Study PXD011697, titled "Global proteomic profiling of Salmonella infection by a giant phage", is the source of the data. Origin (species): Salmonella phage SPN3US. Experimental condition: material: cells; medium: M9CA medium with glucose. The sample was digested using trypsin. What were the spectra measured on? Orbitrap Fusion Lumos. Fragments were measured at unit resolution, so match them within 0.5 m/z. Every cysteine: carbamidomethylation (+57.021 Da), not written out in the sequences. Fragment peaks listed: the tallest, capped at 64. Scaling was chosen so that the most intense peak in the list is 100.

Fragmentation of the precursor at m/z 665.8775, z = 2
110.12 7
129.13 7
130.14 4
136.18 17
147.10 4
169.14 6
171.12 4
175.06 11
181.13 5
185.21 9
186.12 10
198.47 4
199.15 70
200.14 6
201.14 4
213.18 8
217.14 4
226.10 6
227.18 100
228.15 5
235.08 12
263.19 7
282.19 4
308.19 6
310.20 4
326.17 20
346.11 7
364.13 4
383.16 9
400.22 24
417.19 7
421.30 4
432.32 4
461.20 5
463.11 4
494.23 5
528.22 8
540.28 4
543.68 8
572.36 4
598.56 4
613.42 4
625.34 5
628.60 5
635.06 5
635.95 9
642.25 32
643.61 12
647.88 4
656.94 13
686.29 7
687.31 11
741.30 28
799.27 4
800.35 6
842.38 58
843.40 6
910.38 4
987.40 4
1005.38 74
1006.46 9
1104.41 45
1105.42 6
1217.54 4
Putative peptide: ILVYTVNQPQR, probability 99%
PTMs: none
Chemical formula: C60H99N17O17
Calculated mass: 1329.7405 Da
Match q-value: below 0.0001
Order taken from the database: P9-Q10
Peak assignments:
227.18 b2
1005.38 y8
199.15 a2
842.38 y7
1104.41 y9
642.25 y5
741.30 y6
400.22 y3
326.17 b3
136.18 imm Y
656.94 prec-H2O^2
175.06 y1
383.16 y3-NH3
1006.46 y8+i
528.22 y4
308.19 b3-H2O
1105.42 y9+i
843.40 y7+i
461.20 a4
572.36 b5-H2O
1217.54 y10
987.40 y8-H2O